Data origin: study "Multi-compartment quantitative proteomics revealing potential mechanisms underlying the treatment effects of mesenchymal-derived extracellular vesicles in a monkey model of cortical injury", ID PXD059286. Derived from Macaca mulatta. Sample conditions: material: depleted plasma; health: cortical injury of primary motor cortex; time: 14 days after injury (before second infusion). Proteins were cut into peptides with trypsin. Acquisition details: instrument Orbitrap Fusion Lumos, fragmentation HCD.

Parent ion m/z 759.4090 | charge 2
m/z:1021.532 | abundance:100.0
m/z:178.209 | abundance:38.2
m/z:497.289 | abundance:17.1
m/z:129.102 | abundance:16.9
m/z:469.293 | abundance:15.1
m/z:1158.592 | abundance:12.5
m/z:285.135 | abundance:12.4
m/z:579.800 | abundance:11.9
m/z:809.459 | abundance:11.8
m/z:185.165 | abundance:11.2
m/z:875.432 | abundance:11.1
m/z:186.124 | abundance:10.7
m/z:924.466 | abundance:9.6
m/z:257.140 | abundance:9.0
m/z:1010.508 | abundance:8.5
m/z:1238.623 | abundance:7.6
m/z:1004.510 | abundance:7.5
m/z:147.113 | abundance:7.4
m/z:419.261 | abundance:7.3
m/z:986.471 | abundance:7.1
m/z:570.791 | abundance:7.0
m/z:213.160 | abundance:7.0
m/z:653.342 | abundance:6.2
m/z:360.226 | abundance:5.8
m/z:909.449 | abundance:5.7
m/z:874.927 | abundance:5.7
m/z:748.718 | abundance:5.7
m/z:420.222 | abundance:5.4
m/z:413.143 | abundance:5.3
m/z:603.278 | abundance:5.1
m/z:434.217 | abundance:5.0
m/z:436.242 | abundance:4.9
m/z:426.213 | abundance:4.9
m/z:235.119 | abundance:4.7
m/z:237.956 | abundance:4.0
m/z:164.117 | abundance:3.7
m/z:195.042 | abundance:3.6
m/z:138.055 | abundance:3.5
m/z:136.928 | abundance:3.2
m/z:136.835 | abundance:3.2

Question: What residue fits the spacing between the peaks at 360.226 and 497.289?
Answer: The gap is 137.063, which matches histidine (H), residue mass 137.059.

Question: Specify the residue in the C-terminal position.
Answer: It is lysine (K).

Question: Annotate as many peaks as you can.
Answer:
y1-H2O: 129.102
y1: 147.113
a2: 185.165
int(GK): 186.124
b2: 213.160
int(HP): 235.119
int(FH-CO): 257.140
int(FH): 285.135
b3: 360.226
y4: 419.261
a4: 469.293
b4: 497.289
y10-H2O(2+): 570.791
y10(2+): 579.800
int(PDYNI): 603.278
y11(2+): 653.342
y7: 809.459
y8: 924.466
b8: 986.471
y9-NH3: 1004.510
y9: 1021.532
y10: 1158.592

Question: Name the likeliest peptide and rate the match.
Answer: VLFHPDYNISGKK
Probability: 99%
Competing matches: none in contention

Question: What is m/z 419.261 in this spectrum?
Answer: The annotation at m/z 419.261 is y4, which stands for the last 4 residues (SGKK), charge 1+.

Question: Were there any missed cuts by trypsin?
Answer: The missed-cleavage count is 1, with no cut after K12.

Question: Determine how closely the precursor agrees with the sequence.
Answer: Theoretical m/z = 759.4092, thus error = -0.2 ppm.